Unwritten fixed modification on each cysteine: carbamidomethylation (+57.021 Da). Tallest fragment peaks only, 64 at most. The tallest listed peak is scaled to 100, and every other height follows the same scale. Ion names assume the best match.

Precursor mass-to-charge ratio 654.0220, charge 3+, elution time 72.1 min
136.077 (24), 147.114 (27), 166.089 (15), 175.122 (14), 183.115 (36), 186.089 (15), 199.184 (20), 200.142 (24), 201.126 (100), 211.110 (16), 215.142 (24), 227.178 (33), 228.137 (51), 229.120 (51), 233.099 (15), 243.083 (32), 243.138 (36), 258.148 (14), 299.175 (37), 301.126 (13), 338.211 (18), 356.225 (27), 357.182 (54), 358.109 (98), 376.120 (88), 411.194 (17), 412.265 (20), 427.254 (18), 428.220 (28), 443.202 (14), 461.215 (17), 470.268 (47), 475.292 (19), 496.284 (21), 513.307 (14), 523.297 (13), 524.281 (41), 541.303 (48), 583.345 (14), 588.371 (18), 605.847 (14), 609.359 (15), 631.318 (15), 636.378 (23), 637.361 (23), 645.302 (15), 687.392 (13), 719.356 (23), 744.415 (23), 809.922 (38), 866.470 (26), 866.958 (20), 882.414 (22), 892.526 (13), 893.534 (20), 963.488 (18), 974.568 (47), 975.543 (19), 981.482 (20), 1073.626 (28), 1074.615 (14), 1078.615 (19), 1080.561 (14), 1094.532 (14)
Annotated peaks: immonium Y 136.077, y1 147.114, a2 201.126, b2-H2O 211.110, b2 229.120, y2-NH3 258.148, y4 475.292, y5 588.371, y11^2 605.847, y12^2 687.392, y13^2 744.415, y14^2 809.922, y15^2 866.470, y9 974.568, y10 1073.626
Best candidate: EVIMNYHVGETVLSLQK
How sure: near certain, 99%
Monoisotopic mass: 1959.0135 Da | Mass error: +15.6 ppm | Explained intensity: 27% | Backbone bonds with an ion: 10 of 16 | Source protein: Splicing factor 3B subunit 3 (SF3B3, Q15393) | Specificity: one end was not made by the enzyme | Residues whose order the peaks leave open: E1-V2, G9-V12, S14-Q16

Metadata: The biological source of the sample is Homo sapiens. Sample conditions: strain: HK-2; material: cells; treatment: sodium oxalate. Proteolysis was carried out with trypsin. Setup: Q Exactive, HCD.